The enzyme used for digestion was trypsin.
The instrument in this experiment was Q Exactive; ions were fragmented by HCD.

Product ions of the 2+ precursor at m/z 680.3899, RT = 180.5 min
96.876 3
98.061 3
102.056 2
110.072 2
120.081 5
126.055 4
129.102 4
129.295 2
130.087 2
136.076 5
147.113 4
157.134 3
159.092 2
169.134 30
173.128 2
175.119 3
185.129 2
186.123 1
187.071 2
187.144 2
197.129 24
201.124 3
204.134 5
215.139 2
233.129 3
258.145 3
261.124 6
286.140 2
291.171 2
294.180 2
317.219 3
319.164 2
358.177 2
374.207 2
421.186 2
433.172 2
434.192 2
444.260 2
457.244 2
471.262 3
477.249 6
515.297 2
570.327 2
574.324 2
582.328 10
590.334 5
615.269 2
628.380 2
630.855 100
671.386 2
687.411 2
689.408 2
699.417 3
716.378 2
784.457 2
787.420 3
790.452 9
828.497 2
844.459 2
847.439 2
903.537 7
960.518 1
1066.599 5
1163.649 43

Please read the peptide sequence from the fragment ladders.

Given a precursor m/z of 680.3899 and a charge of 2+, the neutral mass equals 1358.765 Da.

Starting from water plus a proton (19.018), the y series reads from the C-terminus:
y1 147.113: +128.095 = K
y2 204.134: +57.021 = G
y3 317.219: +113.085 = L/I
y4 477.249: +160.030 = C(+57.02)
y5 590.334: +113.085 = L/I
y6 689.408: +99.074 = V
y7 790.452: +101.044 = T
y8 903.537: +113.085 = L/I
y9 1066.599: +163.062 = Y
y10 1163.649: +97.050 = P
MH+ exceeds the last y ion by 196.12, corresponding to possibly P + V

b ladder, starting at 1.007 for a proton, read from the N-terminus:
b2 197.129: +196.122 = possibly P + V
b3 294.180: +97.051 = P
b4 457.244: +163.064 = Y
b5 570.327: +113.083 = L/I

So far the sequence reads [gap 196.122]PYLTVLC(+57.02)LGK, with masses in place of the unread parts. I and L are not distinguished.

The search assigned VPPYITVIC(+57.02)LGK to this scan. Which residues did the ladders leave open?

196.122: VP, 196.121 by calculation
Calculated mass 1358.763 Da; observed 1358.765 Da.

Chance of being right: 0.99
Peak identities: 630.855 [y11++], 1163.649 [y10], 169.134 [a2], 197.129 [b2], 582.328 [y10++], 790.452 [y7], 903.537 [y8], 477.249 [y4], 261.124 [int PY], 204.134 [y2], 590.334 [y5], 1066.599 [y9], 136.076 [immonium Y], 129.102 [y1-H2O], 147.113 [y1], 233.129 [int PY-CO], 471.262 [int PPYI], 201.124 [int TV], 317.219 [y3], 574.324 [int PYITV], 358.177 [int PPY], 689.408 [y6], 570.327 [b5], 374.207 [int PYI], 457.244 [b4], 687.411 [int PYITVI], 173.128 [int TV-CO], 215.139 [int IT], 294.180 [b3], 187.144 [int IT-CO], 130.087 [y1-NH3], 186.123 [y2-H2O]